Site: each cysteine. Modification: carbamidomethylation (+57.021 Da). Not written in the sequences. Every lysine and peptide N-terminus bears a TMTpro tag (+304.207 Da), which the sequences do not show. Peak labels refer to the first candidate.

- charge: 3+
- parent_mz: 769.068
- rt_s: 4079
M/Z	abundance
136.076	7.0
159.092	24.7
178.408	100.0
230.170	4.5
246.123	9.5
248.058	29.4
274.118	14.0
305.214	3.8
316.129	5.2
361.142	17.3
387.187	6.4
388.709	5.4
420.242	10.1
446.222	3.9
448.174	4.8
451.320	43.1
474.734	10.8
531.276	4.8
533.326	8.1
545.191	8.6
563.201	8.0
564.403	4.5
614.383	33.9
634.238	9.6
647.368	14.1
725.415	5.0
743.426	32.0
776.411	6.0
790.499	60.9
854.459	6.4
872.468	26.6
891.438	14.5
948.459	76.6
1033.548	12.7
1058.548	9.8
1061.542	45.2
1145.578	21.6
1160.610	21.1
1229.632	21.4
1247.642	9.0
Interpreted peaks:
- y1+, 451.32
- y2+, 614.38
- y3+, 743.43
- y4+, 872.47
- y5+, 1058.55
- y6+, 1145.58
- b1+, 420.24
- b2+, 533.33
- b3+, 647.37
- b4+, 776.41
- b5+, 891.44
- b6+, 948.46
- b7+, 1061.54
- b8+, 1160.61
- b9+, 1247.64
- y3-H2O+, 725.42
- y4-H2O+, 854.46
- b9-H2O+, 1229.63
- a7+, 1033.55
- int(SW-CO), 246.12
- int(SW), 274.12
- int(WE), 316.13
- imm(Y), 136.08
- imm(W), 159.09
- tag ion, 305.21
Sequence: DLNEDGLVSWEEYK
Estimated probability: 99%
Next best: nothing close
PTMs: only the fixed ones | Monoisotopic mass: 2304.1771 Da | Backbone bonds with an ion: 13 of 13 | Observed mass: 2304.182 Da | Peptide ends: one end was not made by the enzyme | Order taken from the database: none

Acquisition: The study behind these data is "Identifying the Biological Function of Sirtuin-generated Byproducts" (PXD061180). The sample is from Homo sapiens. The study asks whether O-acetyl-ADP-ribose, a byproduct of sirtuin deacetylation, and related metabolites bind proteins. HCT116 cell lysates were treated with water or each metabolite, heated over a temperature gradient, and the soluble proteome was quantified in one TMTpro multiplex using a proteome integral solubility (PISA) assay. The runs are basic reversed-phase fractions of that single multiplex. Experimental condition: strain: HCT116; material: cell lysate; extract: soluble fraction after 48-58 °C heat gradient; multiplexed treatments: water control, O-acetyl-ADP-ribose, ADP-ribose, nicotinamide, NAD, AMP (1 mM each). The digestion used trypsin. Spectra from Orbitrap Fusion Lumos, fragmentation method HCD.